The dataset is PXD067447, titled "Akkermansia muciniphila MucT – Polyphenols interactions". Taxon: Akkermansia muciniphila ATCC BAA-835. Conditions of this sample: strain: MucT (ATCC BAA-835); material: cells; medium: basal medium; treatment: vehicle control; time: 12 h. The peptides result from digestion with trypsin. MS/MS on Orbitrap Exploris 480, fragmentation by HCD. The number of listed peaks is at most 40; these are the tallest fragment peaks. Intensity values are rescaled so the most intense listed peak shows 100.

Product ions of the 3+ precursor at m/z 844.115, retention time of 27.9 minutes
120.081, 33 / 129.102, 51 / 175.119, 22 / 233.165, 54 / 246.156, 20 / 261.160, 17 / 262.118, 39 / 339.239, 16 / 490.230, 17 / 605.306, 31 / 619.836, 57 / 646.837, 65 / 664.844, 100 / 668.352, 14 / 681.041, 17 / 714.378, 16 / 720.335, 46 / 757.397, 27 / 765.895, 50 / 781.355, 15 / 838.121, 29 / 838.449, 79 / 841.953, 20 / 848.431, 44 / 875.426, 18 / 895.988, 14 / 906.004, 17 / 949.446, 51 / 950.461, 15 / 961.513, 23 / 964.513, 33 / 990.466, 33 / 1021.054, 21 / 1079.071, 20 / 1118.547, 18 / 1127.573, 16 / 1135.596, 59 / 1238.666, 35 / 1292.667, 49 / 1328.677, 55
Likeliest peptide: FINDLHDRVKPSFLKDMEAVR
Assignment confidence: confident, 99%
Mods: none; Molecular formula: C113H180N32O32S; Monoisotopic mass: 2529.3162 Da; Intensity explained: 51%; Bonds covered: 10 of 20; Protein: oligopeptidase A (Amuc_2167, B2UPU6); Protein positions: 298-318; Organism: Akkermansia muciniphila; Measured neutral mass: 2529.323 Da; Residues the ladder does not order: F1-I2, N3-D4, D7-K10, P11-F13, M17-V20
Ions assigned: 175.119 y1 | 605.306 y5 | 720.335 y6 | 848.431 y7 | 961.513 y8 | 1292.667 y11 | 646.837 y11++ | 895.988 y15++ | 964.513 y16++ | 1021.054 y17++ | 1135.596 y19++ | 757.397 y19+++ | 261.160 b2 | 490.230 b4 | 1238.666 b10 | 619.836 b10++ | 841.953 b14++ | 906.004 b15++ | 233.165 a2 | 120.081 Imm-F